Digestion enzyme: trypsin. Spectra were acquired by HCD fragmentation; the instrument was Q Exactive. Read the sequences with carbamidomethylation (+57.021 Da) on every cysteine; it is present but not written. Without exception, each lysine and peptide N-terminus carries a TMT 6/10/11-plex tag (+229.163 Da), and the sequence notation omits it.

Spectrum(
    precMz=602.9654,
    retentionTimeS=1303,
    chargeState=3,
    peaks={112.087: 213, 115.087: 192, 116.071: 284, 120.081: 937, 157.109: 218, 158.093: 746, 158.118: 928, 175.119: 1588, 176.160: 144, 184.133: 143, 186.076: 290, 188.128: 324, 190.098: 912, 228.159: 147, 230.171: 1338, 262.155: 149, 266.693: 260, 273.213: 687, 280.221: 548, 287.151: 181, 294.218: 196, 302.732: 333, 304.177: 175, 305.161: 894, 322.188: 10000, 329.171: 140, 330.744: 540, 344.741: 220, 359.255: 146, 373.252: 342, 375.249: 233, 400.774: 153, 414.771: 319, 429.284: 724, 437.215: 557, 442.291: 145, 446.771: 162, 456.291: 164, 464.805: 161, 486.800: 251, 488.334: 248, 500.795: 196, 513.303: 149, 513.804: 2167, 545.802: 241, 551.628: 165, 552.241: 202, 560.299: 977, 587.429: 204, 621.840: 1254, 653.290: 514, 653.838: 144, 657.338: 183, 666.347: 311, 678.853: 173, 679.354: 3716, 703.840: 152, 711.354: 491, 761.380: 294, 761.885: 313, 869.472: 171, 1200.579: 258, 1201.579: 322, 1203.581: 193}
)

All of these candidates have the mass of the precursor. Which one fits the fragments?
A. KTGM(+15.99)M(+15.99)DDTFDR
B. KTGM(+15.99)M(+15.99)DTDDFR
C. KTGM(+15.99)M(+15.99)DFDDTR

B

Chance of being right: 0.99
Annotation: imm(R-NH3) = 112.087 | imm(F) = 120.081 | y(1)-H2O = 157.109 | y(1)-NH3 = 158.093 | y(1) = 175.119 | intact tag = 230.171 | b(1)++ = 294.218 | y(2)-H2O = 304.177 | y(2)-NH3 = 305.161 | y(2) = 322.188 | b(2)++ = 344.741 | b(3)++ = 373.252 | y(3) = 437.215 | b(4)++ = 446.771 | y(4) = 552.241 | b(1) = 587.429 | y(5) = 653.290